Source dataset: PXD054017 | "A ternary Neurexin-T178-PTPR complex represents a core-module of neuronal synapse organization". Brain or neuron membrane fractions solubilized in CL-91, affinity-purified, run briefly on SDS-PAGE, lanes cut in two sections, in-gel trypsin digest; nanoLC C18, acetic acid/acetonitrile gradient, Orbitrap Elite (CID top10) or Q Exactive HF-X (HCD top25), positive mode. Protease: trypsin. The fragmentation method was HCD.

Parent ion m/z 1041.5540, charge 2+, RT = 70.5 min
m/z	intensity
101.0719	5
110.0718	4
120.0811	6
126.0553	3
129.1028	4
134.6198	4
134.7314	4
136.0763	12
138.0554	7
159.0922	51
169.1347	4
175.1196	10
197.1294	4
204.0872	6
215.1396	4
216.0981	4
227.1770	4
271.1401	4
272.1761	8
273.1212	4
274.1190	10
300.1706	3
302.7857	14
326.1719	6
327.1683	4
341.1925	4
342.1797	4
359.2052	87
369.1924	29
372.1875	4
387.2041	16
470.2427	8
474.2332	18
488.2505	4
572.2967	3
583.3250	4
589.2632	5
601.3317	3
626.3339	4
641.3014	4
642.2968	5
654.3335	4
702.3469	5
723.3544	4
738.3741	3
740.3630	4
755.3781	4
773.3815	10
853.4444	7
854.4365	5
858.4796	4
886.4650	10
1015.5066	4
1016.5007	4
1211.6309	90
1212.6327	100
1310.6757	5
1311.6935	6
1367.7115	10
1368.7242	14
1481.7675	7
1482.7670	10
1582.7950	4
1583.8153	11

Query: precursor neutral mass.
The expression (m/z − 1.00728) × 2 evaluates to 2081.093 Da.

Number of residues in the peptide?
The peptide is 19 residues long.

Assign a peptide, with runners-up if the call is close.
ISWLTNGVPVEIALDDPSR
Chance of being right: 99%

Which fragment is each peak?
y1 (175.1196), y3 (359.2052), y4 (474.2332), y5 (589.2632), y6 (702.3469), y7 (773.3815), y8 (886.4650), y9 (1015.5066), y11 (1211.6309), y13 (1367.7115), y14 (1481.7675), y15 (1582.7950), b3 (387.2041), b5 (601.3317), y3-H2O (341.1925), y3-NH3 (342.1797), b3-H2O (369.1924), b5-H2O (583.3250), b7-NH3 (755.3781), b8-NH3 (854.4365), int(VP-CO) (169.1347), int(VP) (197.1294), int(LT) (215.1396), int(TN) (216.0981), int(NGV) (271.1401), int(WL-CO) (272.1761), int(TNG) (273.1212), int(SW) (274.1190), int(WL) (300.1706), int(PVE) (326.1719), int(TNGV) (372.1875), int(SWLT) (488.2505), imm. W (159.0922), y11 isotope (1212.6327), y13 isotope (1368.7242), y14 isotope (1482.7670)

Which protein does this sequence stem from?
Neuronal cell adhesion molecule (Nrcam, P97686, Rattus norvegicus), residues 392 to 410 (other genes whose proteins hold it: 4).

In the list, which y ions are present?
y1, y3, y4, y5, y6, y7, y8, y9, y11, y13, y14 and y15.